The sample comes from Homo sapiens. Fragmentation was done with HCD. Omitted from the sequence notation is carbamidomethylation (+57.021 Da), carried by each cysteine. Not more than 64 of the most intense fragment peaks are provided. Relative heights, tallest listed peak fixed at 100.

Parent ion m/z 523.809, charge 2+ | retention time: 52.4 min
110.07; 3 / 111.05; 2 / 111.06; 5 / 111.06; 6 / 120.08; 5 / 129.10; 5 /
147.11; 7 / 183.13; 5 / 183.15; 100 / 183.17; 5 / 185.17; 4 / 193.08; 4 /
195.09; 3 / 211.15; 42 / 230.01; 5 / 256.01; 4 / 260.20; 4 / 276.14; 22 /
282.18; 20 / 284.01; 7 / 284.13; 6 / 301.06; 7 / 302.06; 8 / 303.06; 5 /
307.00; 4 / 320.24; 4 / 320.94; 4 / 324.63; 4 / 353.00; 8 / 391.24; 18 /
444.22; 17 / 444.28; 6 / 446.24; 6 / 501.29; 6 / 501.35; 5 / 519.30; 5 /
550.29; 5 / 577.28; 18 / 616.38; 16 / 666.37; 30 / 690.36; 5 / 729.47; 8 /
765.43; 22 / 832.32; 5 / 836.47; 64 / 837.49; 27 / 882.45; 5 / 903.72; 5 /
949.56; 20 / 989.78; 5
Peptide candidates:
* PLAVFQMLK, firm
Matched intensity: 62%
Bond coverage: 8 of 8
Order taken from the database: none
Annotated peaks:
ion	m/z
Imm-F	120.08
y1-H2O	129.10
y1	147.11
a2	183.15
b2	211.15
y2	260.20
internal FQ	276.14
b3	282.18
y3	391.24
internal AVFQ	446.24
y4-H2O	501.29
y4	519.30
y5	666.37
y6	765.43
y7	836.47
y8	949.56